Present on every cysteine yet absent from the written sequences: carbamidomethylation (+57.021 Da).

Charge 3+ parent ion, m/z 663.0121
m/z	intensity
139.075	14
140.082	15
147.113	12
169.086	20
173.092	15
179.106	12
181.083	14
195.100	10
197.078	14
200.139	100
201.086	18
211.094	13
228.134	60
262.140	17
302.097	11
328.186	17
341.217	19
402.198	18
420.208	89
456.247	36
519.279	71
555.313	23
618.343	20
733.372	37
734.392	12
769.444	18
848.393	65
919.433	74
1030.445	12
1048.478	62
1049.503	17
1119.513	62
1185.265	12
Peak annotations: y1 (147.113), y2 (262.140), y4 (420.208), y5 (519.279), y6 (618.343), y7 (733.372), y8 (848.393), y9 (919.433), y10 (1048.478), y11 (1119.513), b2 (228.134), b3 (341.217), b4 (456.247), b5 (555.313), b7 (769.444), y3-H2O^2 (173.092), y4-H2O (402.198), a2 (200.139), internal-AE (201.086), internal-ADD (302.097), internal-LDV (328.186)
Top hit: NLLDVITVAEADDVVGTDK 99%
Calculated mass: 1986.0157 Da; Bond coverage: 15 of 18; Neutral mass: 1986.014 Da; Residues whose order the peaks leave open: N1-L2, I6-T7, G16-T17

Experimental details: The sample was obtained from Chlamydomonas reinhardtii. Conditions of this sample: material: soluble secretome of mating gametes; extract: SDS-PAGE gel slice, tryptic digest. Digested with trypsin. The instrument in this experiment was Orbitrap Fusion.